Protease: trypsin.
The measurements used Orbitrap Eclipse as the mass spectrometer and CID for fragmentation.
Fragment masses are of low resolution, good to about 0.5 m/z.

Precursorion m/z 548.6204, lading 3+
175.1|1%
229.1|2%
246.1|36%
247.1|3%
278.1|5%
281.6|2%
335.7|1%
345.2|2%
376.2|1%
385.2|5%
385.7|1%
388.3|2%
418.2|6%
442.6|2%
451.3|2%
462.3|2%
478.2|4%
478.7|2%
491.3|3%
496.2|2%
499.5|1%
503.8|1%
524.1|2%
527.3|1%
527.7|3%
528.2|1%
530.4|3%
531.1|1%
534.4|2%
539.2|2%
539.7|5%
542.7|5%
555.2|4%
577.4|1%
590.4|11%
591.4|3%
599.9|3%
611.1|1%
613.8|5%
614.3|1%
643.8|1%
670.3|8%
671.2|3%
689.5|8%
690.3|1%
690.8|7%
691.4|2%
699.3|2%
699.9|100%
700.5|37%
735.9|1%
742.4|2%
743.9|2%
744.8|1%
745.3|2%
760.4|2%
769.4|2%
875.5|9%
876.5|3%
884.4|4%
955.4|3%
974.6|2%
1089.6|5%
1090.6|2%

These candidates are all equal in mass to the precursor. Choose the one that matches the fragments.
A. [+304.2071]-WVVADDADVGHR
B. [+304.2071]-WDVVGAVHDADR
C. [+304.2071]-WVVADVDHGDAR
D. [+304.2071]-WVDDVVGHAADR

The answer is C.

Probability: 0.99
Assigned peaks: 699.9 = b10^2+ | 246.1 = y2 | 590.4 = b2 | 875.5 = b5 | 689.5 = b3 | 670.3 = y6 | 690.8 = b10-H2O^2+ | 418.2 = y4 | 613.8 = b8^2+ | 1089.6 = b7 | 555.2 = y5 | 478.2 = y9^2+ | 884.4 = y8 | 955.4 = y9 | 876.5 = b5 isotope | 591.4 = b2 isotope | 491.3 = b1 | 527.7 = y10^2+ | 671.2 = y6 isotope | 769.4 = y7 | 760.4 = b4 | 229.1 = y2-NH3 | 1090.6 = b7 isotope | 974.6 = b6 | 690.3 = b3 isotope